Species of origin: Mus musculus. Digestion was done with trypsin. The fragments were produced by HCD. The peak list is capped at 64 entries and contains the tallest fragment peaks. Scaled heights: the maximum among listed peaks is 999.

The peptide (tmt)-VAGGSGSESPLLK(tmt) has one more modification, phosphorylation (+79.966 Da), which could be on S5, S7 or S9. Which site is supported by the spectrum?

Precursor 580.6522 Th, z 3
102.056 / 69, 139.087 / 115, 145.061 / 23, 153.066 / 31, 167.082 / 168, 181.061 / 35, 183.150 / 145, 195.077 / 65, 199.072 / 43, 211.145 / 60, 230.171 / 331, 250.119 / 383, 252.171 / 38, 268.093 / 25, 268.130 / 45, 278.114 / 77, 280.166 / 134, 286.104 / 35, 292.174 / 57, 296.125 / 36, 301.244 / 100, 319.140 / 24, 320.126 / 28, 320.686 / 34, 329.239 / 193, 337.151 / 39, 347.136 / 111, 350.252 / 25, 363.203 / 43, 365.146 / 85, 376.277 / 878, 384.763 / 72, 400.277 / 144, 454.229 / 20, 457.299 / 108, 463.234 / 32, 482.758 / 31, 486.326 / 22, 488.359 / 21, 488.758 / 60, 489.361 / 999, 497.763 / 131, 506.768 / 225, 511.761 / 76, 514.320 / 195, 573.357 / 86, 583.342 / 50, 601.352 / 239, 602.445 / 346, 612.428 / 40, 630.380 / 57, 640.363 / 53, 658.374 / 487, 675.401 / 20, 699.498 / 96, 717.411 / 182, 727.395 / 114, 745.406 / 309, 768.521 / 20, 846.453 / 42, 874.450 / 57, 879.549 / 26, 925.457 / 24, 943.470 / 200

The modification must be on S9, not on S7, to fit b7 at 745.406 and b8 at 874.450. The signal assigned to b5 at 601.352, b6 at 658.374 and b7 at 745.406 is compatible with S9 and not with S5. The answer is S9, corresponding to (tmt)-VAGGSGSES(ph)PLLK(tmt).

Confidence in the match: 0.99
Marked peaks:
- imm(E), 102.056
- int(GS), 145.061
- int(PL-CO), 183.150
- int(PL), 211.145
- cleaved tag, 230.171
- a1, 301.244
- b1, 329.239
- y4(2+), 350.252
- y1, 376.277
- y5-H3PO4(2+), 384.763
- b2, 400.277
- b3, 457.299
- a4, 486.326
- y2, 489.361
- b4, 514.320
- a5, 573.357
- b5-H2O, 583.342
- b5, 601.352
- y3, 602.445
- a6, 630.380
- b6-H2O, 640.363
- b6, 658.374
- y4, 699.498
- a7, 717.411
- b7-H2O, 727.395
- b7, 745.406
- y5-H3PO4, 768.521
- a8, 846.453
- b8, 874.450
- b9-H3PO4, 943.470